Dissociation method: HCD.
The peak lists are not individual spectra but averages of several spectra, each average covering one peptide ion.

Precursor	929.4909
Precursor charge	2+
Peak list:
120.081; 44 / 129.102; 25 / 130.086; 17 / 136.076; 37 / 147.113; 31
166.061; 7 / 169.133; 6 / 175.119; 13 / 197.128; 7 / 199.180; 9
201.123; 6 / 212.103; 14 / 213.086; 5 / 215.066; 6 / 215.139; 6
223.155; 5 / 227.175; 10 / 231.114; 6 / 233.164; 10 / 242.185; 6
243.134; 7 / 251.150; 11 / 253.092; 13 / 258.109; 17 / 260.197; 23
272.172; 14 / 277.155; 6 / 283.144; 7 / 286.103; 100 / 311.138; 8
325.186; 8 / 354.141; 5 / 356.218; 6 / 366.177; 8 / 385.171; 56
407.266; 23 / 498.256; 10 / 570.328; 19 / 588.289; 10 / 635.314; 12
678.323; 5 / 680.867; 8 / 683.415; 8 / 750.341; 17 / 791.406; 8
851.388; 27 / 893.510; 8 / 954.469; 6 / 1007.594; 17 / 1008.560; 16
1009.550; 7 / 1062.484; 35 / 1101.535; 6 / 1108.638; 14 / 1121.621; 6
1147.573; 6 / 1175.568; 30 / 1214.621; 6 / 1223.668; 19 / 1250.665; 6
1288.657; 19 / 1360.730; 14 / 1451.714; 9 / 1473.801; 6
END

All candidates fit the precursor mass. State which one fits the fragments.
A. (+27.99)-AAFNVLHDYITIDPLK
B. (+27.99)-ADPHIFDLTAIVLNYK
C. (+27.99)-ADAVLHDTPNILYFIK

Select C ((+27.99)-ADAVLHDTPNILYFIK). Matched b and y ion counts: 3 for A, 2 for B and 23 for C.

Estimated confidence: 0.99
Ion assignments:
imm(F): 120.081
y1-18: 129.102
y1-17: 130.086
imm(Y): 136.076
y1: 147.113
int. IL-28: 199.180
int. PN: 212.103
b2: 215.066
int. LH-28: 223.155
int. IL: 227.175
y2-18: 242.185
int. LH: 251.150
int. HD: 253.092
a3: 258.109
y2: 260.197
int. LY: 277.155
int. YF-28: 283.144
b3: 286.103
int. YF: 311.138
int. PNI: 325.186
int. HDT: 354.141
int. LHD: 366.177
b4: 385.171
y3: 407.266
b5: 498.256
y4: 570.328
b11^2: 588.289
b6: 635.314
y11^2: 680.867
y5: 683.415
b7: 750.341
b8: 851.388
y7-17: 893.510
y8: 1007.594
b10: 1062.484
y9: 1108.638
a11: 1147.573
b11: 1175.568
y10: 1223.668
b12: 1288.657
y11: 1360.730
b13: 1451.714
y12: 1473.801